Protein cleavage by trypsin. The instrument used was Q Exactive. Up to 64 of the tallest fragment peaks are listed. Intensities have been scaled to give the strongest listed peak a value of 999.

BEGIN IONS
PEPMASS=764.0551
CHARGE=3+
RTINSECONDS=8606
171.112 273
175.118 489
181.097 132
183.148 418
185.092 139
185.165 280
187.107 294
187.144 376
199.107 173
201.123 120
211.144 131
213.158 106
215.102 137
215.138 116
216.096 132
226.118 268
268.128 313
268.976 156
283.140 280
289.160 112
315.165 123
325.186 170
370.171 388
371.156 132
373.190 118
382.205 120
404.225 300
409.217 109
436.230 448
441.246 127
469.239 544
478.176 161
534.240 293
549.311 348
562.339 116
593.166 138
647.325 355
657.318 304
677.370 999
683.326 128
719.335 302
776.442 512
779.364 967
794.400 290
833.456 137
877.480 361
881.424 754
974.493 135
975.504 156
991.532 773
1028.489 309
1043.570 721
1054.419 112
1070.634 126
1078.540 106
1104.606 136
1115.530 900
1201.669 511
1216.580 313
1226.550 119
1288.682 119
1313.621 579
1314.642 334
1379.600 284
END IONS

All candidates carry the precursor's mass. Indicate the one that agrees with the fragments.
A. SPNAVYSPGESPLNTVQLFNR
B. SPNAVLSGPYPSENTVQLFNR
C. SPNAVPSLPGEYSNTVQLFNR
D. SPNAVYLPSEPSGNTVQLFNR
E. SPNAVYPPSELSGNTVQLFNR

A - SPNAVYSPGESPLNTVQLFNR.

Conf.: 99%
Peak assignments:
175.118: y1
185.092: b2
283.140: internal PNA
289.160: y2
315.165: internal NTV
325.186: internal PLN
370.171: b4
371.156: internal SPGE
382.205: internal PNAV
436.230: y3
441.246: a5
469.239: b5
549.311: y4
677.370: y5
719.335: b7
776.442: y6
877.480: y7
974.493: y8-NH3
975.504: y8-NH3 isotope
991.532: y8
1104.606: y9
1201.669: y10
1288.682: y11